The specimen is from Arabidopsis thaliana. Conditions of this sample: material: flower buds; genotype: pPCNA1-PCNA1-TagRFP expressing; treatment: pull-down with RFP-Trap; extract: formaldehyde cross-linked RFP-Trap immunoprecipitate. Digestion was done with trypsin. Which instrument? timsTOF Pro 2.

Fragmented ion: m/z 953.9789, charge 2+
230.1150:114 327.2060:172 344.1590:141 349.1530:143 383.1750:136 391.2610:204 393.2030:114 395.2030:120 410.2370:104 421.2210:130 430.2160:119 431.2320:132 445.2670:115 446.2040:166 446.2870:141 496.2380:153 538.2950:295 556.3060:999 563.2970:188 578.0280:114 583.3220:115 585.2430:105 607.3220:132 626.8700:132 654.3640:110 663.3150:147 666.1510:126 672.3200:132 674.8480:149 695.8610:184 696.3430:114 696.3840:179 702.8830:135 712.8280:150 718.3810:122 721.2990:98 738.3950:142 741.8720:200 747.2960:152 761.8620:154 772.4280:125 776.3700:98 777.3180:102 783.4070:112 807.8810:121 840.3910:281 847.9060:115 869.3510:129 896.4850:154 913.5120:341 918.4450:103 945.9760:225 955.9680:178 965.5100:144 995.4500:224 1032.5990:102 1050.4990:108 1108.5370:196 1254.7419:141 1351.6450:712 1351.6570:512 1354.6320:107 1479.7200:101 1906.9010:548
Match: IVNTQPFISDDASVASSR
Confidence in the match: fairly high
PTMs: none | Molecular formula: C81H131N23O30 | Calculated monoisotopic mass: 1905.9432 Da | Precursor error: +0.0 ppm | Intensity explained: 28% | Bond coverage: 5 of 17 | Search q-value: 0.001 | Precursor neutral mass: 1905.943 Da | Order not shown by the fragments: I1-V2, P6-I8, S9-R18
Matched peaks:
* 1351.6450 = y13
* 1479.7200 = y14
* 847.9060 = y16^2
* 327.2060 = b3
* 556.3060 = b5
* 913.5120 = b8
* 410.2370 = b4-18
* 538.2950 = b5-18
* 783.4070 = b7-17
* 896.4850 = b8-17
* 344.1590 = int(NTQ)